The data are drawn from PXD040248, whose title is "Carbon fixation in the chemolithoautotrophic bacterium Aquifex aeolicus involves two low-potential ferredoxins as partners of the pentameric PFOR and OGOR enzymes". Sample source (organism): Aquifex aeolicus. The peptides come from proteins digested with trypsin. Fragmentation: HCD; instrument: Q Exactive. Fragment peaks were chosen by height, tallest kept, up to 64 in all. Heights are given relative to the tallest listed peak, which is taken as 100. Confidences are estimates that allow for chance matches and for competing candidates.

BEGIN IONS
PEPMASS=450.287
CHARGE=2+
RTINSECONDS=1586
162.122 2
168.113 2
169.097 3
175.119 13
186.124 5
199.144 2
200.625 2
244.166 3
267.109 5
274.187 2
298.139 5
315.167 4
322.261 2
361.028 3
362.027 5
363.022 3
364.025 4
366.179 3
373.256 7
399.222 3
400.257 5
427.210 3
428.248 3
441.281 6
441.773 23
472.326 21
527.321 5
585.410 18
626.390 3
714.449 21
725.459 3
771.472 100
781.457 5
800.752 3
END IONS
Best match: KGEIVVVR - firm, 98%
Modifications: none | Formula: C40H74N12O11 | Measured neutral mass: 898.559 Da | Residues whose order the peaks leave open: none
Ions assigned: 168.113 (b2-H2O), 169.097 (b2-NH3), 175.119 (y1), 186.124 (b2), 199.144 (internal VV), 274.187 (y2), 298.139 (b3-NH3), 315.167 (b3), 373.256 (y3), 399.222 (internal GEIV), 400.257 (a4), 428.248 (b4), 441.281 (prec-H2O^2+), 441.773 (prec-NH3^2+), 472.326 (y4), 527.321 (b5), 585.410 (y5), 626.390 (b6), 714.449 (y6), 725.459 (b7), 771.472 (y7)